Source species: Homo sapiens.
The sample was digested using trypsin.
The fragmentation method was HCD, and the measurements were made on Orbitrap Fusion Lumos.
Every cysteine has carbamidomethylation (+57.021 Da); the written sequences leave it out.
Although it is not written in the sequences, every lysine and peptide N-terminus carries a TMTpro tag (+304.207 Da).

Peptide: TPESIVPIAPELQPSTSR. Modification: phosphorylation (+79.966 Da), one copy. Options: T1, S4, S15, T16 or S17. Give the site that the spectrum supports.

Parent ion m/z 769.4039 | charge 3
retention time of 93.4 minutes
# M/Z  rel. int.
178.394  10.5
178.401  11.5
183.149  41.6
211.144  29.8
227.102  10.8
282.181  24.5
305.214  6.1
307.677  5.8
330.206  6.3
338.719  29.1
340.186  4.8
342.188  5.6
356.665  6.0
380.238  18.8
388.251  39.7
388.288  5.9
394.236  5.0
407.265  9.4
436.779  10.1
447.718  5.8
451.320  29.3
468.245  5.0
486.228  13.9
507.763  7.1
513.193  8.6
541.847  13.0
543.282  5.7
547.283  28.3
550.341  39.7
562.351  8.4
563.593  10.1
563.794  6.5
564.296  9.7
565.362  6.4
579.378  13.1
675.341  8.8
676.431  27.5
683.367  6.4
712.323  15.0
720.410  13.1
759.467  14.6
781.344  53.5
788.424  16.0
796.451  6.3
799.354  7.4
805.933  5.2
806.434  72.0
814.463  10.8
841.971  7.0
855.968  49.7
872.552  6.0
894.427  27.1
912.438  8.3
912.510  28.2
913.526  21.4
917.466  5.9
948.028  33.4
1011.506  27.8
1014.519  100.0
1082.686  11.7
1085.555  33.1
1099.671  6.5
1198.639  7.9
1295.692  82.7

Agreement with b(1)+ at 486.228 and b(3)+ at 712.323 is found for T1 but not for S4. The assignment to T1 agrees with y(9)+ at 1014.519, y(10)+ at 1085.555 and y(12)+ at 1295.692, while the assignment to S15 does not. Evidence: y(9)+ at 1014.519, y(10)+ at 1085.555 and y(12)+ at 1295.692. Fits T1. Does not fit T16. The modification lies on T1, hence T(ph)PESIVPIAPELQPSTSR.

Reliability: 0.99
Assigned peaks: 282.181 -> PIA internal | 305.214 -> intact tag | 340.186 -> PEL internal | 468.245 -> PELQ internal | 486.228 -> b(1)+ | 507.763 -> y(9)++ | 543.282 -> y(10)++ | 547.283 -> y(5)+ | 675.341 -> y(6)+ | 712.323 -> b(3)+ | 781.344 -> b(4)-H2O+ | 788.424 -> y(7)+ | 799.354 -> b(4)+ | 814.463 -> b(5)-H3PO4+ | 894.427 -> b(5)-H2O+ | 912.438 -> b(5)+ | 913.526 -> b(6)-H3PO4+ | 917.466 -> y(8)+ | 1011.506 -> b(6)+ | 1014.519 -> y(9)+ | 1085.555 -> y(10)+ | 1198.639 -> y(11)+ | 1295.692 -> y(12)+